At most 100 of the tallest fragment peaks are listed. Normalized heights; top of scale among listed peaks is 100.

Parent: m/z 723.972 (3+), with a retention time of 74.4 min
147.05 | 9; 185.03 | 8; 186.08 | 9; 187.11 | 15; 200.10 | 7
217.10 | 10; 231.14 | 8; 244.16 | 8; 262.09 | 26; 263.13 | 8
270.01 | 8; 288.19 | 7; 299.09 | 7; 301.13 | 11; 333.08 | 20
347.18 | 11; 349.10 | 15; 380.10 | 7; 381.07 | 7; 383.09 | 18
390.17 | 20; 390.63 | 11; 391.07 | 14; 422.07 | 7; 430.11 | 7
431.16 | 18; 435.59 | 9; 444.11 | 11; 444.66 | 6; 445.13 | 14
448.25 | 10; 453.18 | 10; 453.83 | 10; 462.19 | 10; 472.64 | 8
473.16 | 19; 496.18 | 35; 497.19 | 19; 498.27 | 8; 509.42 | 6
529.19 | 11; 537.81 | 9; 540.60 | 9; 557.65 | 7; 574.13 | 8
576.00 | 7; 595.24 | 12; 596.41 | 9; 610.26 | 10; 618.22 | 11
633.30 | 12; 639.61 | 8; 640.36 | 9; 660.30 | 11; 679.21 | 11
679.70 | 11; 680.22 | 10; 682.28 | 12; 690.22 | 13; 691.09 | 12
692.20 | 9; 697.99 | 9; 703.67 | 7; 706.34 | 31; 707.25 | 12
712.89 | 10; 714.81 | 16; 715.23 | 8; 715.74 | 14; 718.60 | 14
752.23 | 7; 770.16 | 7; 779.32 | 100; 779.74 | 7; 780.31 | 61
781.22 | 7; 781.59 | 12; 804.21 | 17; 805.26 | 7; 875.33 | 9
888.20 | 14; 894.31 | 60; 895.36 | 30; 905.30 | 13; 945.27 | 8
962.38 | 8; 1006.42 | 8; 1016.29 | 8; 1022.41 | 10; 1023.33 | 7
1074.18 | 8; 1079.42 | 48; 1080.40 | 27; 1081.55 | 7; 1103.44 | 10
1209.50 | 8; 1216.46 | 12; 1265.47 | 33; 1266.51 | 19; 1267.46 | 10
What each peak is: [(147.05, "y1"), (262.09, "y2"), (349.10, "y3"), (496.18, "y4"), (595.24, "y5"), (682.28, "y6"), (779.32, "y7"), (390.17, "y7^2"), (894.31, "y8"), (1022.41, "y9"), (1079.42, "y10"), (1265.47, "y12"), (633.30, "y12^2"), (333.08, "b3"), (462.19, "b4"), (576.00, "b5"), (690.22, "b6"), (804.21, "b7"), (905.30, "b8"), (962.38, "b9"), (444.11, "b4-H2O"), (888.20, "b8-NH3"), (945.27, "b9-NH3"), (805.26, "b7 M+1"), (895.36, "y8 M+1"), (1023.33, "y9 M+1"), (1080.40, "y10 M+1"), (1266.51, "y12 M+1")]
Match: M(+15.99)NAENNNTGEGQDPSVFSDK
Probability: 99%
Competing matches: none found
PTMs: oxidation on M1; Chemical formula: C86H132N26O38S; Theoretical neutral mass: 2168.8917 Da; Bond coverage: 17 of 19; From protein: Steroid 17-alpha-hydroxylase/17,20 lyase (Cyp17a1, P27786); Species: Mus musculus; Neutral mass: 2168.894 Da; Order taken from the database: M1-A3

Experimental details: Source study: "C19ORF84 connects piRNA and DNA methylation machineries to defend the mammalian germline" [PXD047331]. Source organism: Mus musculus. The protease used was trypsin. Instrument: Orbitrap Fusion Lumos; fragmentation: HCD. Low-resolution MS/MS; allow 0.5 m/z on fragment masses.